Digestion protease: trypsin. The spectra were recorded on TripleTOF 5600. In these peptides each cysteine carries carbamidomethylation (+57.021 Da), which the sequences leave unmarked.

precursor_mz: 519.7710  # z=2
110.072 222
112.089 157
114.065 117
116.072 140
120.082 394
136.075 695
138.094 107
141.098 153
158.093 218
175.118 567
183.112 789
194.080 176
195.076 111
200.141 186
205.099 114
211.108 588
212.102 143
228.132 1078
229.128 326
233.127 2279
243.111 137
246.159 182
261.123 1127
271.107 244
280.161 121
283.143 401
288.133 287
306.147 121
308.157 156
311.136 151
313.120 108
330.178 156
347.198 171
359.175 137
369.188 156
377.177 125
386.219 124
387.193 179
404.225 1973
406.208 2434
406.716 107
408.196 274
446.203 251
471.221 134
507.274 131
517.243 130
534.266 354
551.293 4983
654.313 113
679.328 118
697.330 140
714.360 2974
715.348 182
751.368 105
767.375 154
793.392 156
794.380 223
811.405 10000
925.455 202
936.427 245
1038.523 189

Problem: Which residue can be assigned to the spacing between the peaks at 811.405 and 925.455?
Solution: The distance between the peaks is 114.050, which fits the residue mass of asparagine (N), 114.043.

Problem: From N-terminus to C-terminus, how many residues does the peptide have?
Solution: The peptide is 9 residues long.

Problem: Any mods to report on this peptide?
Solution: Nope.

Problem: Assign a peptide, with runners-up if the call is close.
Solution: LNPYFGTAR
Confidence: 99%
Runners-up: -

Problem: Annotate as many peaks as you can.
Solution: 120.08 Imm-F, 136.08 Imm-Y, 158.09 y1-NH3, 175.12 y1, 200.14 a2, 205.10 FG internal, 211.11 b2-NH3, 212.10 NP internal, 228.13 b2, 229.13 y2-NH3, 233.13 PY-CO internal, 246.16 y2, 261.12 PY internal, 283.14 YF-CO internal, 288.13 FGT-H2O internal, 306.15 FGT internal, 308.16 b3-NH3, 311.14 YF internal, 330.18 y3-NH3, 347.20 y3, 386.22 y4-H2O, 387.19 y4-NH3, 404.23 y4, 406.21 y7 2+, 471.22 b4-NH3, 534.27 y5-NH3, 551.29 y5, 697.33 y6-NH3, 714.36 y6, 793.39 b7, 794.38 y7-NH3, 811.41 y7, 925.46 y8

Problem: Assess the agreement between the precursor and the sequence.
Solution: From the calculated m/z, 519.7720, an error of -1.9 ppm follows.

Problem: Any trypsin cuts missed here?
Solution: Count: 0.

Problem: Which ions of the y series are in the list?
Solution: y1, y2, y3, y4, y5, y6, y7 and y8.